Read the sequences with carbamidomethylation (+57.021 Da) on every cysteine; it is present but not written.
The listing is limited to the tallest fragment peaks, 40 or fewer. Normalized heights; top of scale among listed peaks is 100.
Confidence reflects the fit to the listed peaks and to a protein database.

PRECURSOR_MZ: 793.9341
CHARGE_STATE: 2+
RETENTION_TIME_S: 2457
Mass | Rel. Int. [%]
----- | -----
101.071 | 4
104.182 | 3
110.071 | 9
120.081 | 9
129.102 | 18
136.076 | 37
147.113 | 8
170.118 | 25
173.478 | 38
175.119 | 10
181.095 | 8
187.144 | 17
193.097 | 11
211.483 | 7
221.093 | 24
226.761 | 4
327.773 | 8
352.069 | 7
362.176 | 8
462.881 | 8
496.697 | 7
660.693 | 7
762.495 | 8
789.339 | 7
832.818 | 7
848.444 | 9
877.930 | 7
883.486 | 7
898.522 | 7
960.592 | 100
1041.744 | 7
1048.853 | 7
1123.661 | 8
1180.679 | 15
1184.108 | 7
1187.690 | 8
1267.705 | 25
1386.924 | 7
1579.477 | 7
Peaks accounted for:
175.119,y(1)
762.495,y(5)
960.592,y(7)
1123.661,y(8)
1180.679,y(9)
1267.705,y(10)
221.093,b(2)
193.097,a(2)
362.176,internal YPT
120.081,imm. F
136.076,imm. Y
Interpretation: YGVSGYPTLK[hydroxyisobutyryl]IFR - 0.85
Elemental formula: C76H115N17O20 | Precursor mass error: +2.0 ppm | Share of listed intensity explained: 49% | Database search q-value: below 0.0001 | Protein: Protein disulfide-isomerase A3 (Pdia3, P27773)

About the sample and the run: Material from Mus musculus was analysed. The protein sample was treated with trypsin for digestion. Spectra were recorded on Q Exactive Plus using HCD fragmentation.